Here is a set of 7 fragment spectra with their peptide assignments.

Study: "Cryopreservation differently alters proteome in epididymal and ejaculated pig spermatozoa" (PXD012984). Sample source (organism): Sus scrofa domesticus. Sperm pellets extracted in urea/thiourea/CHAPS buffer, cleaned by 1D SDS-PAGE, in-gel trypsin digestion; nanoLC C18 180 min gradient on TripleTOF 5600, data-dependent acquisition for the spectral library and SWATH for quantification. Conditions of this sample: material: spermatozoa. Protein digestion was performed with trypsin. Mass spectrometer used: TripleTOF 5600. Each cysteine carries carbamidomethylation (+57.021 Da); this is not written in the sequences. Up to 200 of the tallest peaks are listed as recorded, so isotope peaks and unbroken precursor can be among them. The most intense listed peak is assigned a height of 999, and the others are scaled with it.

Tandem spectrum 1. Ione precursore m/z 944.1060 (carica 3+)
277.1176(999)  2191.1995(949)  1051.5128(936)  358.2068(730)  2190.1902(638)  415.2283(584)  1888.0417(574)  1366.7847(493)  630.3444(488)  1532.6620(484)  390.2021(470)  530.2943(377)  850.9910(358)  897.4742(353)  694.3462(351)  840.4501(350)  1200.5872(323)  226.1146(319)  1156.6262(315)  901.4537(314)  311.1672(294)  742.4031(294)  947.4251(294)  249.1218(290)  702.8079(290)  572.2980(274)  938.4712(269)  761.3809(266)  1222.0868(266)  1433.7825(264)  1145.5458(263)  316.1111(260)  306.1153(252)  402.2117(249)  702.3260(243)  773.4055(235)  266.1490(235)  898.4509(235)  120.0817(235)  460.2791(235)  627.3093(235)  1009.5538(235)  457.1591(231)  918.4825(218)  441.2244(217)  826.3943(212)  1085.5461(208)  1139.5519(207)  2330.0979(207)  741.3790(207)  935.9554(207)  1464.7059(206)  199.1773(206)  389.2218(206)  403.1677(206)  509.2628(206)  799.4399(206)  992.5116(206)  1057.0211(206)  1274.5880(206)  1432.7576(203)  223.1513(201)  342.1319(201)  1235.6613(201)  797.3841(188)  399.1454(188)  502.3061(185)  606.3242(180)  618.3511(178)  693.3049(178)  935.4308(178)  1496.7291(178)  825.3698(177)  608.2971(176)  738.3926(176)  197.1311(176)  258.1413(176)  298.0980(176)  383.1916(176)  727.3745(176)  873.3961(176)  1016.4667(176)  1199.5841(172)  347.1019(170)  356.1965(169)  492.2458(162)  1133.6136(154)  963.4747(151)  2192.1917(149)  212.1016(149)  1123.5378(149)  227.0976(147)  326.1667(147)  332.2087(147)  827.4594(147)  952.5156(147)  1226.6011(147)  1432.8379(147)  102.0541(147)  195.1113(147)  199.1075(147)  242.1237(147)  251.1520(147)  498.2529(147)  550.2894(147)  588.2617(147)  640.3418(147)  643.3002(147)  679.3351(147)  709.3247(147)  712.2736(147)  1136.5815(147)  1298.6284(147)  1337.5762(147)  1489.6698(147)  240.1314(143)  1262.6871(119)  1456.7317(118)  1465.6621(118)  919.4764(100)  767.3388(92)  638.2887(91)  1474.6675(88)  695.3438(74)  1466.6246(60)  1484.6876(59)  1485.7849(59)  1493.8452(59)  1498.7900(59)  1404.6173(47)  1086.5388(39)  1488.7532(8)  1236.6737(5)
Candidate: GLLSHQHQDEEEEVNFLMSM[Oxidation]ALEK - 90%
Modified residues: oxidation on M20; Measured neutral mass: 2829.296 Da; Residues the ladder does not order: G1-H7, D9-E10, S19-M20, A21-K24
Marked peaks:
y6-CH4SO 630.3444
b13 1532.6620
y6 694.3462
b8 901.4537
y8 938.4712
b10 1145.5458
b12++ 702.3260
b7 773.4055
F immonium 120.0817
y4 460.2791
y9 1085.5461
b11 1274.5880
b12-H2O++ 693.3049
y7 825.3698
y2-H2O 258.1413
b15++ 873.3961
y10 1199.5841
E immonium 102.0541
y11 1298.6284
y6 13C 695.3438

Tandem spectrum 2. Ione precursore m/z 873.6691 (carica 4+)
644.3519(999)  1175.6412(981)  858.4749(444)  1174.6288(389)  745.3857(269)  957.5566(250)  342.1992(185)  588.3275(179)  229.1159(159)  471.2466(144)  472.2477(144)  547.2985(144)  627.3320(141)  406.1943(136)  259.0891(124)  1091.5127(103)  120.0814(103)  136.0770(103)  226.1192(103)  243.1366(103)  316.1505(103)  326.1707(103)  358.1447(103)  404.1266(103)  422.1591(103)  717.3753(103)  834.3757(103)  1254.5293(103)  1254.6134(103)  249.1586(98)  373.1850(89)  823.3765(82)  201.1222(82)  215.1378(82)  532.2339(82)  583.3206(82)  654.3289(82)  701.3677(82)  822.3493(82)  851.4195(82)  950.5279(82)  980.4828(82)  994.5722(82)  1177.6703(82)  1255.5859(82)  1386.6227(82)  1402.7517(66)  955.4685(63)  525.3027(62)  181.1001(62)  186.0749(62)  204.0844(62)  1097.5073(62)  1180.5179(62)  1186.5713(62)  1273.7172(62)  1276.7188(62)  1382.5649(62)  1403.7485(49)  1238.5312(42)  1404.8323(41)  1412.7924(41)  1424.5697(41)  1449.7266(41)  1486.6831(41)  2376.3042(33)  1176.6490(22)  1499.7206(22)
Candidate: IYEEEGLEKYMEYQLCNENVVLTPGPAFR - 90%
Modified residues: only the fixed ones; Measured neutral mass: 3490.647 Da; Residues the ladder does not order: I1-E3, E4-L7, E8-K9, M11-V20, G25-R29
Marked peaks:
y6 644.3519
y8 858.4749
y7 745.3857
y9 957.5566
y5 547.2985
y6-NH3 627.3320
b3 406.1943
b9 1091.5127
F immonium 120.0814
Y immonium 136.0770
int(GPA) 226.1192
b7 834.3757
b10 1254.6134
a2 249.1586
int(GPAF) 373.1850
y17-H2O++ 980.4828

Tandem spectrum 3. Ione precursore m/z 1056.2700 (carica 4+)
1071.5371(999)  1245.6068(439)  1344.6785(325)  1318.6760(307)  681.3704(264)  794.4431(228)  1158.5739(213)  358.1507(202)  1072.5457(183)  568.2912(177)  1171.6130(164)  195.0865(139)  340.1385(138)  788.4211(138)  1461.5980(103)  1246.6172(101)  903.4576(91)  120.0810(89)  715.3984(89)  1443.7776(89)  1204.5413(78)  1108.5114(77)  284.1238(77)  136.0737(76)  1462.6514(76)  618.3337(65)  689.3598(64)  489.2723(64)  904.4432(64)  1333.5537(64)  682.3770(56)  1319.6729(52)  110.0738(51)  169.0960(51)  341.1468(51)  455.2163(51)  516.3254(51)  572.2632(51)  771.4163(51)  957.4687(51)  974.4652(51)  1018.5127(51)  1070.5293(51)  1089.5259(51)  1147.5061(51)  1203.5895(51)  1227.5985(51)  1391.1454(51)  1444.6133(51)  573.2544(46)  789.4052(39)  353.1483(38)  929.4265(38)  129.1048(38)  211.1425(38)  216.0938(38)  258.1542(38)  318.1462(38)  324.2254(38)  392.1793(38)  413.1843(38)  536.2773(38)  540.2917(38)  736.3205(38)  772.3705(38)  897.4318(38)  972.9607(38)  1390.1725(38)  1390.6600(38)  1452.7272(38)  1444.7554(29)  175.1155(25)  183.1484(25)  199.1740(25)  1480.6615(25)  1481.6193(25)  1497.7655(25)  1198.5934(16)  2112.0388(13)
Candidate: HGYPLIIYDVFPDACKEFLDAGEQVVSSPADVAEKADR - 90%
Modified residues: only the fixed ones; From protein: 3-hydroxyisobutyrate dehydrogenase, mitochondrial (HIBADH, A0A0B8S072); Measured neutral mass: 4221.051 Da; Residues the ladder does not order: H1-G2, P4-L5, Y8-V10, P12-Q24, P29-A30, A33-E34, K35-D37
Marked peaks:
y10 1071.5371
y12 1245.6068
y13 1344.6785
b11 1318.6760
b6 681.3704
b7 794.4431
y11 1158.5739
b3 358.1507
y10 13C 1072.5457
b5 568.2912
b10 1171.6130
b2 195.0865
b3-H2O 340.1385
y7 788.4211
y12 13C 1246.6172
y8 903.4576
F immonium 120.0810
int(PLIIYD) 715.3984
int(PDA) 284.1238
Y immonium 136.0737
y6 689.3598
y4 489.2723
b6 13C 682.3770
b11 13C 1319.6729
H immonium 110.0738
int(PA) 169.0960
y9-NH3 957.4687
y12-H2O 1227.5985
int(PL) 211.1425
int(GYP) 318.1462
int(PLI) 324.2254
int(IYD) 392.1793
y10++ 536.2773
a5 540.2917
b24++ 1390.1725
y1 175.1155
int(PL-CO) 183.1484

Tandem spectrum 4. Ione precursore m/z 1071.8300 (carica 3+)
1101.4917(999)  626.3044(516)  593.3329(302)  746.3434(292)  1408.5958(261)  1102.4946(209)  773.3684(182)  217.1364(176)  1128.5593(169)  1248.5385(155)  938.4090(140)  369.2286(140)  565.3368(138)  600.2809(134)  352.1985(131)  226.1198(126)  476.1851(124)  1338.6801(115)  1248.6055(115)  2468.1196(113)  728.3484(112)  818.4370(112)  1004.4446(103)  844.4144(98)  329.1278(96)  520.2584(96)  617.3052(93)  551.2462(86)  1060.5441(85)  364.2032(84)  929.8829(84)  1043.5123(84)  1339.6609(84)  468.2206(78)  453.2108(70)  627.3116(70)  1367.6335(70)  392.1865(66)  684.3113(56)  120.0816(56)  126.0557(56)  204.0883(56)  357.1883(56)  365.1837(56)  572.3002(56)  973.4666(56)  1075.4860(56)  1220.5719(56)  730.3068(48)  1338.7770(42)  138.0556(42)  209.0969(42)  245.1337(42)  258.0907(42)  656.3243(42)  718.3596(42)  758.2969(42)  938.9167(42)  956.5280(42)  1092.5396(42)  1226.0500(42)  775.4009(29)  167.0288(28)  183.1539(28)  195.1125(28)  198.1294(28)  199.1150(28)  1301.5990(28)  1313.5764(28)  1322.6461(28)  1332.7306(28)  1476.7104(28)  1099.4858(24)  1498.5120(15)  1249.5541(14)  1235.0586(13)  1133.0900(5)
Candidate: EPPFFQPPTSPLPQNQCFPCAFPCPPR - 90%
Modified residues: only the fixed ones; From protein: Uncharacterized protein (A0A8D1L8S2); Measured neutral mass: 3212.468 Da; Residues the ladder does not order: E1-Q6, P7-L12, P13-Q16, P23-C24, P25-R27
Marked peaks:
y9 1101.4917
y5 626.3044
b6 746.3434
y11 1408.5958
y9 13C 1102.4946
y6 773.3684
y10 1248.5385
y15++ 938.4090
y3 369.2286
b5-H2O 600.2809
y3-NH3 352.1985
int(QP) 226.1198
b12 1338.6801
y21 2468.1196
b6-H2O 728.3484
y8 1004.4446
y7 844.4144
int(PCA) 329.1278
int(PPFFQ) 617.3052
y9++ 551.2462
y15-NH3++ 929.8829
int(PQNQ) 468.2206
b4-H2O 453.2108
y5 13C 627.3116
F immonium 120.0816
int(PC) 258.0907
y15++ 13C 938.9167
y21-NH3++ 1226.0500
int(PP) 195.1125

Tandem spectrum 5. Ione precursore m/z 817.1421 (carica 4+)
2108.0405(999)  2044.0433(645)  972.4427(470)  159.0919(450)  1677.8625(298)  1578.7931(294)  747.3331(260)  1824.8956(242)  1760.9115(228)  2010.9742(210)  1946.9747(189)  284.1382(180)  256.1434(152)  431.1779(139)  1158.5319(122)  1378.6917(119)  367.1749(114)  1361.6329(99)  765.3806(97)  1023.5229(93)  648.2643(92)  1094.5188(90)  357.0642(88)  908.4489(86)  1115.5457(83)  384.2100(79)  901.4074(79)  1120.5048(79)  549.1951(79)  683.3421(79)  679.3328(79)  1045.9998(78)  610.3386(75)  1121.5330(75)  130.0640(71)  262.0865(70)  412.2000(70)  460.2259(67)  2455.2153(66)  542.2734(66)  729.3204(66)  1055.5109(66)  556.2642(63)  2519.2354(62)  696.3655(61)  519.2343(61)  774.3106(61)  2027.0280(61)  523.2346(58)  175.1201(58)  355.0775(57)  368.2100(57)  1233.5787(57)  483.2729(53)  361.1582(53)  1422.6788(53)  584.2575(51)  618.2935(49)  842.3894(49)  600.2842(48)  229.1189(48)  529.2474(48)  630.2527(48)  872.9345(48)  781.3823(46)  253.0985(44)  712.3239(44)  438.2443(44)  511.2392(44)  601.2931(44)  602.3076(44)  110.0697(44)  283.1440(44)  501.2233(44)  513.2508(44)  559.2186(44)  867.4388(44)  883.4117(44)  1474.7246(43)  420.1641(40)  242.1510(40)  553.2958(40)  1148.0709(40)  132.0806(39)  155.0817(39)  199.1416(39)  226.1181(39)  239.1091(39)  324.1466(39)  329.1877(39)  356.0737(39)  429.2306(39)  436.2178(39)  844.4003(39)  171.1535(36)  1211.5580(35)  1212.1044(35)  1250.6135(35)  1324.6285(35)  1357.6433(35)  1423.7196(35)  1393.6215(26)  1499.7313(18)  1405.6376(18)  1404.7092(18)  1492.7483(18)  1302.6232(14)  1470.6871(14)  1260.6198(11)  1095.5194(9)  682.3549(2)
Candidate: VVGGM[Oxidation]SAEPGAWPWM[Oxidation]VSLQIFMYHNNRR - 99%
Modified residues: oxidation on M5 and oxidation on M15; Measured neutral mass: 3264.539 Da; Residues the ladder does not order: G3-M5, S6-A7, S17-L18, I20-Y23, H24-R27
Marked peaks:
y16 2108.0405
y16-CH4SO 2044.0433
b11 972.4427
W immonium 159.0919
y13 1677.8625
y12 1578.7931
b8 747.3331
y14 1824.8956
y15 2010.9742
y15-CH4SO 1946.9747
int(WP) 284.1382
int(WP-CO) 256.1434
int(PWM[Oxidation]) 431.1779
b12 1158.5319
y10 1378.6917
y10-NH3 1361.6329
y17+++ 765.3806
b12-CH4SO 1094.5188
b11-CH4SO 908.4489
b10 901.4074
y8-NH3 1120.5048
y5-NH3 679.3328
y16-NH3++ 1045.9998
int(GGM[Oxidation]) 262.0865
int(PGAW) 412.2000
b5 460.2259
y20-CH4SO 2455.2153
y4-NH3 542.2734
b8-H2O 729.3204
y20 2519.2354
y5 696.3655
y1 175.1201
y9-NH3 1233.5787
b7 618.2935
y6-NH3 842.3894
b7-H2O 600.2842
b6-H2O 529.2474
y12-NH3++ 781.3823
H immonium 110.0697
y21+++ 883.4117
y11-NH3 1474.7246
int(LQ) 242.1510
int(PG) 155.0817
b2 199.1416
int(PGA) 226.1181
b9 844.4003
y9 1250.6135
y21++ 1324.6285
b12-CH4SO 13C 1095.5194

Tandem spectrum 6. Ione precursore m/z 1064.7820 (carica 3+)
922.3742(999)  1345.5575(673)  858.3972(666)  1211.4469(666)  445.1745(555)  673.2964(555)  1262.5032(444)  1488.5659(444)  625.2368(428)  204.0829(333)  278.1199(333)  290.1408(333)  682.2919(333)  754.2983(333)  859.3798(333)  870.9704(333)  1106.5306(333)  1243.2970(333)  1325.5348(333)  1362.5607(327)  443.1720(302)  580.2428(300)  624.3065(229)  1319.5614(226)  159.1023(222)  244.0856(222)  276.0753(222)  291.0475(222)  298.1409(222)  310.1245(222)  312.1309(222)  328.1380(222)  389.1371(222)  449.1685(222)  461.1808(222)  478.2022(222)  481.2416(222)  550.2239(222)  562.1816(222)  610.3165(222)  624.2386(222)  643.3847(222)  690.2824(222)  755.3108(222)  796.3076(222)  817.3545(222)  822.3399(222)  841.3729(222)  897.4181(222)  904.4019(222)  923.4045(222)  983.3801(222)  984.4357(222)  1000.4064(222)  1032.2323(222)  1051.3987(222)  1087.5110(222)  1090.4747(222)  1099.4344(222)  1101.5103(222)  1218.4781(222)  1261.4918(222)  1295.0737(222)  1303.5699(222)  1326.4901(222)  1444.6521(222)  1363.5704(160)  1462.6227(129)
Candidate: VCINHLCSDYTVLEYNCEPAEM[Oxidation]CNGK - 90%
Modified residues: oxidation on M22; Measured neutral mass: 3191.324 Da; Residues the ladder does not order: V1-C7, D9-Y10, L13-E14, Y15-N16, P19-A20, C23-K26
Marked peaks:
y8 922.3742
b11-H2O 1345.5575
y10 1211.4469
int(PAEM[Oxidation]) 445.1745
b11-H2O++ 673.2964
b10 1262.5032
y12 1488.5659
y5 625.2368
b11++ 682.2919
y6 754.2983
int(EPA) 298.1409
y4-NH3 461.1808
y4 478.2022
y6-CH4SO 690.2824
b7 897.4181
b8 984.4357
y9 1051.3987
y11-CH4SO 1261.4918
b12-H2O 1444.6521
b12 1462.6227

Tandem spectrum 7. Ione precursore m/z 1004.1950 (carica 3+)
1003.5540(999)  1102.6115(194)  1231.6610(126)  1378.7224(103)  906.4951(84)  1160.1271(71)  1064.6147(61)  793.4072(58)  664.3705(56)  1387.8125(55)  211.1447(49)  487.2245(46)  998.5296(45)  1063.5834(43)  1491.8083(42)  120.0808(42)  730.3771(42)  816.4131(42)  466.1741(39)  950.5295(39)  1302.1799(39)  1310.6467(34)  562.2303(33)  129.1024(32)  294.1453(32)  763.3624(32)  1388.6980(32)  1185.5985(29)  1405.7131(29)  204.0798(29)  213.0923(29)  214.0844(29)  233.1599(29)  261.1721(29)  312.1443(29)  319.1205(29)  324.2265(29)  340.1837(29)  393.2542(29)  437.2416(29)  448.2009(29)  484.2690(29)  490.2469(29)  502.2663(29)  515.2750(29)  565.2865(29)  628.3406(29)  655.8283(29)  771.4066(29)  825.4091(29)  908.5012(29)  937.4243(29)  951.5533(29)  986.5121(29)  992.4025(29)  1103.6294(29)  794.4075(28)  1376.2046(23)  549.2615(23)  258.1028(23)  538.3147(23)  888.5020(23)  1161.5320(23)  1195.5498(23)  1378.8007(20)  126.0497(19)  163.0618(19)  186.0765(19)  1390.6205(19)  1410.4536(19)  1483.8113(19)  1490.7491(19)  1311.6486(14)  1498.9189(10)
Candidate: IFM[Oxidation]GNLDNSGLKVNLFEVPLEVQYVR - 90%
Modified residues: oxidation on M3; Measured neutral mass: 3009.563 Da; Residues the ladder does not order: I1-M3, G4-V13, V18-P19, V22-Q23, Y24-R26
Marked peaks:
y9 1102.6115
y10 1231.6610
y11 1378.7224
y7 906.4951
y6 793.4072
y5 664.3705
y12 1491.8083
F immonium 120.0808
int(FM[Oxidation]GN) 466.1741
y23++ 1302.1799
b5-NH3 562.2303
b13 1405.7131
a2 233.1599
int(PLE) 340.1837
y3 437.2416
b6-CH4SO 628.3406
y15-NH3++ 908.5012
y8-NH3 986.5121
y6 13C 794.4075